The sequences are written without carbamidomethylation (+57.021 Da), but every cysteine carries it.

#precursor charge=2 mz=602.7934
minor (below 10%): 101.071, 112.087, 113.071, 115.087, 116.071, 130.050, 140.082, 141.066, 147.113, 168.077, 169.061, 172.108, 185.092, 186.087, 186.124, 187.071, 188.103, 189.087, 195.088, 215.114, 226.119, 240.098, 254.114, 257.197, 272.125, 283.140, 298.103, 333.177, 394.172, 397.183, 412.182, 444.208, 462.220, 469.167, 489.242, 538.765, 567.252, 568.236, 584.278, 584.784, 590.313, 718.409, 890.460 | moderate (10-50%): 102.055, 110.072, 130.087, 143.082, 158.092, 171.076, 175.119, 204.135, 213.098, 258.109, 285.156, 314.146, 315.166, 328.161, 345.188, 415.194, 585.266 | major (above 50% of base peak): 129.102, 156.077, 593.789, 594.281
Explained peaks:
m/z 147.11: y1 +K
m/z 204.14: y2 +G
m/z 333.18: y3 +E
m/z 462.22: y4 +E
m/z 590.31: y5 +K
m/z 718.41: y6 +K
m/z 890.46: y8 +GD
m/z 538.77: y10^2+ +GE
m/z 186.09: b2 +QG
m/z 129.10: y1-18
m/z 130.09: y1-17
m/z 186.12: y2-18
m/z 315.17: y3-18
m/z 444.21: y4-18
m/z 168.08: b2-18
m/z 169.06: b2-17
m/z 298.10: b3-17
m/z 469.17: b5-18
m/z 101.07: a1
m/z 158.09: a2
m/z 593.79: prec-18^2+
m/z 594.28: prec-17^2+
m/z 102.06: imm. E
Peptide: QGEGDKKEEGK
Posterior probability: 99%
Competing matches: n/a
Modified residues: none
Elemental formula: C48H81N15O21
Calculated mass: 1203.5731 Da
Share of listed intensity explained: 43%
Bonds covered: 9 of 10
Precursor neutral mass: 1203.572 Da
Stretches of unproven order: G4-D5

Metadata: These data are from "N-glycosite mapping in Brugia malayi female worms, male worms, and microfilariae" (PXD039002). Species sampled: Brugia malayi. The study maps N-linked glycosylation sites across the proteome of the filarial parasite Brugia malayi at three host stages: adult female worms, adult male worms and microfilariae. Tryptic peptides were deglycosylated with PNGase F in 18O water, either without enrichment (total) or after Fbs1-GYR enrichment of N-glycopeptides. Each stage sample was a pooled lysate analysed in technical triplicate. Recorded for this sample: material: whole worms; time: adult male; treatment: PNGase F deglycosylation in 18O water; extract: total tryptic peptides (no enrichment). Proteins were digested with trypsin. MS instrument: Q Exactive.